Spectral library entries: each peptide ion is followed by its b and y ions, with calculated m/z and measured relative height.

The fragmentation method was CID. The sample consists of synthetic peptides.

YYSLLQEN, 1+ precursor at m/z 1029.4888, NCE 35
#1 ion 327.134: 1 <b2>
#2 ion 390.162: 24 <y3>
#3 ion 414.166: 3 <b3>
#4 ion 503.246: 21 <y4>
#5 ion 527.250: 5 <b4>
#6 ion 616.330: 12 <y5>
#7 ion 640.334: 32 <b5>
#8 ion 703.362: 30 <y6>
#9 ion 768.393: 61 <b6>
#10 ion 866.425: 4 <y7>
#11 ion 897.435: 100 <b7>

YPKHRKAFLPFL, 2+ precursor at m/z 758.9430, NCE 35
#1 ion 261.123: 3 <b2>
#2 ion 279.170: 6 <y2>
#3 ion 376.223: 39 <y3>
#4 ion 389.218: 7 <b3>
#5 ion 441.259: 5 <b7++>
#6 ion 489.307: 18 <y4>
#7 ion 514.793: 5 <b8++>
#8 ion 564.837: 8 <y9++>
#9 ion 571.335: 29 <b9++>
#10 ion 619.861: 23 <b10++>
#11 ion 628.885: 67 <y10++>
#12 ion 636.376: 4 <y5>
#13 ion 677.411: 24 <y11++>
#14 ion 682.378: 6 <b5>
#15 ion 693.396: 69 <b11++>
#16 ion 707.413: 1 <y6>
#17 ion 810.473: 8 <b6>
#18 ion 835.508: 4 <y7>
#19 ion 881.510: 21 <b7>
#20 ion 991.609: 12 <y8>
#21 ion 1028.579: 21 <b8>
#22 ion 1128.668: 41 <y9>
#23 ion 1141.663: 100 <b9>
#24 ion 1256.763: 6 <y10>

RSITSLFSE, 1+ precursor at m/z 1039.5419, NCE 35
#1 ion 357.224: 3 <b3>
#2 ion 382.161: 4 <y3>
#3 ion 458.272: 8 <b4>
#4 ion 545.304: 13 <b5>
#5 ion 658.388: 18 <b6>
#6 ion 683.325: 2 <y6>
#7 ion 796.409: 4 <y7>
#8 ion 805.457: 30 <b7>
#9 ion 883.441: 3 <y8>
#10 ion 892.489: 100 <b8>

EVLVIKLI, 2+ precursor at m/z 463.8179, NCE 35
#1 ion 229.118: 8 <b2>
#2 ion 245.186: 7 <y2>
#3 ion 342.202: 9 <b3>
#4 ion 349.762: 11 <y6++>
#5 ion 373.281: 100 <y3>
#6 ion 398.271: 8 <b7++>
#7 ion 399.297: 3 <y7++>
#8 ion 441.271: 23 <b4>
#9 ion 486.365: 70 <y4>
#10 ion 554.355: 6 <b5>
#11 ion 585.433: 15 <y5>
#12 ion 682.450: 6 <b6>
#13 ion 698.517: 21 <y6>
#14 ion 795.534: 9 <b7>

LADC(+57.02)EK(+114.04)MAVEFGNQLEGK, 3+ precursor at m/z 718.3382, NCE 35
#1 ion 204.134: 4 <y2>
#2 ion 300.155: 4 <b3>
#3 ion 333.177: 15 <y3>
#4 ion 373.196: 2 <y7++>
#5 ion 416.187: 2 <b6++>
#6 ion 446.261: 37 <y4>
#7 ion 460.186: 5 <b4>
#8 ion 481.707: 2 <b7++>
#9 ion 511.251: 8 <y9++>
#10 ion 517.226: 11 <b8++>
#11 ion 560.785: 14 <y10++>
#12 ion 566.760: 26 <b9++>
#13 ion 574.320: 13 <y5>
#14 ion 589.229: 15 <b5>
#15 ion 596.304: 6 <y11++>
#16 ion 631.281: 52 <b10++>
#17 ion 661.824: 9 <y12++>
#18 ion 688.362: 33 <y6>
#19 ion 704.815: 33 <b11++>
#20 ion 733.326: 2 <b12++>
#21 ion 745.384: 100 <y7>
#22 ion 782.893: 10 <y13++>
#23 ion 790.348: 6 <b13++>
#24 ion 831.367: 12 <b6>
#25 ion 847.414: 8 <y14++>
#26 ion 854.377: 19 <b14++>
#27 ion 892.452: 83 <y8>
#28 ion 910.919: 42 <b15++>
#29 ion 927.430: 10 <y15++>
#30 ion 962.407: 16 <b7>
#31 ion 975.440: 82 <b16++>
#32 ion 984.943: 23 <y16++>
#33 ion 1003.951: 13 <b17++>
#34 ion 1020.462: 10 <y17++>
#35 ion 1021.495: 51 <y9>
#36 ion 1033.444: 23 <b8>
#37 ion 1120.563: 11 <y10>
#38 ion 1132.513: 19 <b9>
#39 ion 1191.600: 3 <y11>
#40 ion 1261.555: 9 <b10>
#41 ion 1408.624: 2 <b11>

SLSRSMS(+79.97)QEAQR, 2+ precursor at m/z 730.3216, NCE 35
#1 ion 288.155: 3 <b3>
#2 ion 303.178: 14 <y2>
#3 ion 374.215: 59 <y3>
#4 ion 444.257: 33 <b4>
#5 ion 479.197: 2 <b8++>
#6 ion 503.257: 39 <y4>
#7 ion 508.697: 2 <y8++>
#8 ion 531.289: 7 <b5>
#9 ion 543.718: 3 <b9++>
#10 ion 579.236: 5 <b10++>
#11 ion 586.748: 15 <y9++>
#12 ion 630.264: 35 <y10++>
#13 ion 631.316: 100 <y5>
#14 ion 643.266: 12 <b11++>
#15 ion 662.329: 29 <b6>
#16 ion 686.806: 13 <y11++>
#17 ion 798.314: 16 <y6>
#18 ion 929.355: 4 <y7>
#19 ion 957.386: 6 <b8>
#20 ion 1016.387: 18 <y8>
#21 ion 1086.429: 29 <b9>
#22 ion 1157.466: 10 <b10>
#23 ion 1259.520: 2 <y10>
#24 ion 1285.524: 18 <b11>

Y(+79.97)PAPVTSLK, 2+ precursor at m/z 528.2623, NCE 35
#1 ion 322.703: 8 <y6++>
#2 ion 341.090: 64 <b2>
#3 ion 347.229: 3 <y3>
#4 ion 358.221: 16 <y7++>
#5 ion 406.747: 14 <y8++>
#6 ion 412.127: 27 <b3>
#7 ion 448.277: 10 <y4>
#8 ion 509.180: 1 <b4>
#9 ion 547.345: 6 <y5>
#10 ion 608.248: 6 <b5>
#11 ion 644.398: 100 <y6>
#12 ion 715.435: 39 <y7>
#13 ion 812.488: 2 <y8>
#14 ion 909.412: 4 <b8>

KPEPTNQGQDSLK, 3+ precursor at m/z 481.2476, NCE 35
#1 ion 147.113: 8 <y1>
#2 ion 226.155: 22 <b2>
#3 ion 260.197: 6 <y2>
#4 ion 277.153: 5 <b5++>
#5 ion 295.661: 6 <y5++>
#6 ion 324.172: 15 <y6++>
#7 ion 334.174: 13 <b6++>
#8 ion 347.229: 9 <y3>
#9 ion 355.198: 22 <b3>
#10 ion 388.201: 42 <y7++>
#11 ion 398.203: 81 <b7++>
#12 ion 426.714: 16 <b8++>
#13 ion 445.222: 20 <y8++>
#14 ion 452.250: 14 <b4>
#15 ion 462.256: 72 <y4>
#16 ion 490.743: 4 <b9++>
#17 ion 544.273: 14 <y10++>
#18 ion 548.257: 6 <b10++>
#19 ion 553.298: 25 <b5>
#20 ion 590.314: 32 <y5>
#21 ion 591.773: 18 <b11++>
#22 ion 608.794: 19 <y11++>
#23 ion 647.336: 100 <y6>
#24 ion 648.315: 47 <b12++>
#25 ion 657.320: 9 <y12++>
#26 ion 667.341: 34 <b6>
#27 ion 775.394: 14 <y7>
#28 ion 795.400: 4 <b7>

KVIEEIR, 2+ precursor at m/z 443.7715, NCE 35
#1 ion 175.119: 4 <y1>
#2 ion 228.171: 7 <b2>
#3 ion 288.203: 53 <y2>
#4 ion 341.255: 5 <b3>
#5 ion 379.724: 2 <y6++>
#6 ion 417.246: 11 <y3>
#7 ion 470.297: 3 <b4>
#8 ion 546.288: 20 <y4>
#9 ion 599.340: 25 <b5>
#10 ion 659.372: 100 <y5>
#11 ion 712.424: 3 <b6>
#12 ion 758.441: 70 <y6>

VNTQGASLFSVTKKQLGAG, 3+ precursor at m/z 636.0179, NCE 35
#1 ion 214.119: 6 <b2>
#2 ion 315.166: 4 <b3>
#3 ion 443.225: 1 <b4>
#4 ion 445.241: 1 <y5>
#5 ion 500.246: 1 <b5>
#6 ion 568.327: 3 <y11++>
#7 ion 571.283: 2 <b6>
#8 ion 573.336: 2 <y6>
#9 ion 624.869: 40 <y12++>
#10 ion 667.359: 1 <b13++>
#11 ion 668.385: 7 <y13++>
#12 ion 703.904: 7 <y14++>
#13 ion 732.414: 57 <y15++>
#14 ion 771.400: 1 <b8>
#15 ion 796.444: 37 <y16++>
#16 ion 846.968: 100 <y17++>
#17 ion 851.978: 2 <b16++>
#18 ion 901.547: 9 <y9>
#19 ion 903.989: 20 <y18++>

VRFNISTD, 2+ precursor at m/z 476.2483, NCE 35
#1 ion 235.092: 44 <y2>
#2 ion 256.177: 11 <b2>
#3 ion 322.124: 44 <y3>
#4 ion 409.730: 44 <b7++>
#5 ion 435.209: 11 <y4>
#6 ion 517.288: 11 <b4>
#7 ion 630.372: 100 <b5>
#8 ion 696.320: 11 <y6>
#9 ion 717.404: 72 <b6>
#10 ion 818.452: 28 <b7>

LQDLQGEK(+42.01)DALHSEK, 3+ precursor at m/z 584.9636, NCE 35
#1 ion 242.150: 6 <b2>
#2 ion 357.177: 3 <b3>
#3 ion 485.254: 1 <y8++>
#4 ion 500.246: 1 <y4>
#5 ion 578.286: 5 <y10++>
#6 ion 642.315: 4 <y11++>
#7 ion 698.857: 9 <y12++>
#8 ion 756.370: 100 <y13++>
#9 ion 799.394: 1 <y7>
#10 ion 803.889: 1 <b14++>
#11 ion 820.400: 7 <y14++>

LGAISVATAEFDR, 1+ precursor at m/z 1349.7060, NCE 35
#1 ion 437.214: 59 <y3>
#2 ion 442.266: 3 <b5>
#3 ion 541.334: 19 <b6>
#4 ion 566.257: 18 <y4>
#5 ion 612.372: 8 <b7>
#6 ion 637.294: 40 <y5>
#7 ion 713.419: 5 <b8>
#8 ion 738.342: 29 <y6>
#9 ion 784.456: 13 <b9>
#10 ion 809.379: 51 <y7>
#11 ion 908.447: 44 <y8>
#12 ion 913.499: 22 <b10>
#13 ion 995.479: 53 <y9>
#14 ion 1060.567: 14 <b11>
#15 ion 1108.563: 37 <y10>
#16 ion 1175.594: 100 <b12>
#17 ion 1179.600: 90 <y11>
#18 ion 1236.622: 13 <y12>

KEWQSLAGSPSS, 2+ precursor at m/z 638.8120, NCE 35
#1 ion 290.135: 70 <y3>
#2 ion 377.167: 8 <y4>
#3 ion 434.188: 20 <y5>
#4 ion 444.224: 5 <b3>
#5 ion 494.248: 1 <b9++>
#6 ion 505.225: 40 <y6>
#7 ion 542.775: 3 <b10++>
#8 ion 572.283: 17 <b4>
#9 ion 586.291: 49 <b11++>
#10 ion 618.309: 8 <y7>
#11 ion 659.315: 5 <b5>
#12 ion 705.341: 16 <y8>
#13 ion 772.399: 44 <b6>
#14 ion 833.400: 5 <y9>
#15 ion 843.436: 57 <b7>
#16 ion 900.457: 14 <b8>
#17 ion 987.489: 100 <b9>
#18 ion 1019.479: 5 <y10>
#19 ion 1148.522: 3 <y11>